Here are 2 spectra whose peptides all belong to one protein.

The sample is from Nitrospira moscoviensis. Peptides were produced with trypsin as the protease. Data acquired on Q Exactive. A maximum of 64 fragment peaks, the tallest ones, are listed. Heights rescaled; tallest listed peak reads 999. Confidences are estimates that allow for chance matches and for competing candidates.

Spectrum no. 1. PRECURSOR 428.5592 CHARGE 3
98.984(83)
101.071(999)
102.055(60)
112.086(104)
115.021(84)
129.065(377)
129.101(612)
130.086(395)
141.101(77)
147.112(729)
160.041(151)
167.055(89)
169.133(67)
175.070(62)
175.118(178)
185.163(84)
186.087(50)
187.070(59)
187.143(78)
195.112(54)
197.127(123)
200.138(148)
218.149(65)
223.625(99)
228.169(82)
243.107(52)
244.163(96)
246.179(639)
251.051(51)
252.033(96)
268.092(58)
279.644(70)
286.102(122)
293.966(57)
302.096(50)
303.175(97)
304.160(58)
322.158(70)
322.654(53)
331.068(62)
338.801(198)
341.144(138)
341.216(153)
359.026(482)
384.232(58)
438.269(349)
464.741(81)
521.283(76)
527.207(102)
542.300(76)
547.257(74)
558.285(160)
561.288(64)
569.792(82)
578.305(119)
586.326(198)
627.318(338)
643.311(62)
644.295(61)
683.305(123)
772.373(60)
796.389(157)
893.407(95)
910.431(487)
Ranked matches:
  GANIRPQGEDVK [99%]
Labelled peaks: 147.112 is y1; 246.179 is y2; 772.373 is y7; 464.741 is y8²⁺; 521.283 is y9²⁺; 578.305 is y10²⁺; 129.065 is b2; 243.107 is b3; 129.101 is y1-H2O; 130.086 is y1-NH3; 228.169 is y2-H2O; 569.792 is y10-NH3²⁺; 101.071 is a2; 302.096 is int GED; 384.232 is int NIR; 527.207 is int PQGED; 102.055 is imm. E; 112.086 is imm. R-NH3

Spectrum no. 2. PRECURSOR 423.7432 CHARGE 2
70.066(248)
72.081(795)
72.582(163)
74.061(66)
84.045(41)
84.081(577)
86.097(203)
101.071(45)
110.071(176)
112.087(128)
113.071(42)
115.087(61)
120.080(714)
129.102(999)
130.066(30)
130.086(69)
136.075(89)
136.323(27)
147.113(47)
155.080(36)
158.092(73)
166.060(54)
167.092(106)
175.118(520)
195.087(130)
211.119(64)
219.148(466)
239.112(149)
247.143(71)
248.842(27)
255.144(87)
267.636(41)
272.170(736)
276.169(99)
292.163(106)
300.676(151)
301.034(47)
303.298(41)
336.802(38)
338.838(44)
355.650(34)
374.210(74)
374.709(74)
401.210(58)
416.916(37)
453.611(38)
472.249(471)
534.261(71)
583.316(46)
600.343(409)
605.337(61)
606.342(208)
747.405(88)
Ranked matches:
  VFKAEPR [99%]
Labelled peaks: 175.118 is y1; 272.170 is y2; 401.210 is y3; 472.249 is y4; 600.343 is y5; 300.676 is y5²⁺; 747.405 is y6; 374.210 is y6²⁺; 247.143 is b2; 158.092 is y1-NH3; 255.144 is y2-NH3; 583.316 is y5-NH3; 292.163 is y5-NH3²⁺; 219.148 is a2; 276.169 is int FK; 70.066 is imm. P; 72.081 is imm. V; 84.045 is imm. E-H2O; 84.081 is imm. K-NH3; 112.087 is imm. R-NH3; 120.080 is imm. F

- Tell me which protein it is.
  Molybdopterin molybdenumtransferase (moeA, A0A0K2GGH8).

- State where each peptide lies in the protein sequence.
  VFKAEPR (134-140), GANIRPQGEDVK (141-152).

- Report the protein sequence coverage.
  4% (19 of 432 residues).